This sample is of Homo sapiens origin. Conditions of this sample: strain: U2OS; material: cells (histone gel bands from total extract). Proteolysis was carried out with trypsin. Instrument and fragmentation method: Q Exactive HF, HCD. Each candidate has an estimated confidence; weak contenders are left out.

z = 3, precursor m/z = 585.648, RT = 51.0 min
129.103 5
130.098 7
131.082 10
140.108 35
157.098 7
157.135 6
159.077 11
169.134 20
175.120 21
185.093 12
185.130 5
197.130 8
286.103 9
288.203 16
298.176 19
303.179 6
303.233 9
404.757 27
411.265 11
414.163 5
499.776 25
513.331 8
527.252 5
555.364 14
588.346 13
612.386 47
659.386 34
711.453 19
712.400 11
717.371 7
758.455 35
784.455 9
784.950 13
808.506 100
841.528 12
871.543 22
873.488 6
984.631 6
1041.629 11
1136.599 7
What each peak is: 175.120 (y1 +R) | 555.364 (y4 +PK[Propionyl]V) | 612.386 (y5 +G) | 711.453 (y6 +V) | 808.506 (y7 +P) | 404.757 (y7^2) | 159.077 (b2 +SA) | 414.163 (b5-18) | 527.252 (b6-18) | 131.082 (a2) | 129.103 (int(VG-28)) | 157.098 (int(VG)) | 169.134 (int(VP-28)) | 197.130 (int(VP))
Proposed peptide: SAADSISESVPVGPK[Propionyl]VR (0.40)
Neutral mass: 1753.922 Da